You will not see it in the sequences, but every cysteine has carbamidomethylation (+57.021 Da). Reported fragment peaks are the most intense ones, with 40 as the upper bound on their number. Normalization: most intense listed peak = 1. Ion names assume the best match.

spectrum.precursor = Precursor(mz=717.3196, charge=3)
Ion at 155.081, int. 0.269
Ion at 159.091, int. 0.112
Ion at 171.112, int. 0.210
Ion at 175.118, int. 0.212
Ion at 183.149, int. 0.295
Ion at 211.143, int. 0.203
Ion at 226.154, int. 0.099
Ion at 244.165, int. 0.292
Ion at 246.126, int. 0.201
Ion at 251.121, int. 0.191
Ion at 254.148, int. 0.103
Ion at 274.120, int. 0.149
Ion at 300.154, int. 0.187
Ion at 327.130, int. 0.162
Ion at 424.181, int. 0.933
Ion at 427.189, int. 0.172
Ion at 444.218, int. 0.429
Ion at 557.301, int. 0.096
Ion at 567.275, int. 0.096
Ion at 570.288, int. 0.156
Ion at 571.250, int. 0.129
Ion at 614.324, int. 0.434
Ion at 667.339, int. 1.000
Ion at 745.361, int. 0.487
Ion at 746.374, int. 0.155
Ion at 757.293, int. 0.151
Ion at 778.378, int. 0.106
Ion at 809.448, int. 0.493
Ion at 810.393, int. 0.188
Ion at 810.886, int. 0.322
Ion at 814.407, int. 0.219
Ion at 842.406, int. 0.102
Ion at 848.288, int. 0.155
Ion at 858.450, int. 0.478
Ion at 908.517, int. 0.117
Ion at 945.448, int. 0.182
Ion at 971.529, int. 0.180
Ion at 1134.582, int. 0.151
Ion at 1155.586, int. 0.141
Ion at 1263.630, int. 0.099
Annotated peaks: 226.15 y_2-H2O | 244.17 y_2 | 246.13 a_2 | 274.12 b_2 | 327.13 int PND | 424.18 int PPND | 570.29 y_5 | 667.34 y_6 | 814.41 y_7 | 945.45 y_8 | 1155.59 y_10
Possible peptides:
* CIQGDNCFPIMFPPNDPK	very likely
Monoisotopic mass: 2148.9431 Da
Intensity explained: 36%
Bonds covered: 7 of 17
Neutral mass: 2148.937 Da
Specificity: one end was not made by the enzyme

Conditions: The sample comes from Homo sapiens. Sample details: material: saliva. The enzyme used for digestion was trypsin. Instrument and fragmentation method: Q Exactive, HCD.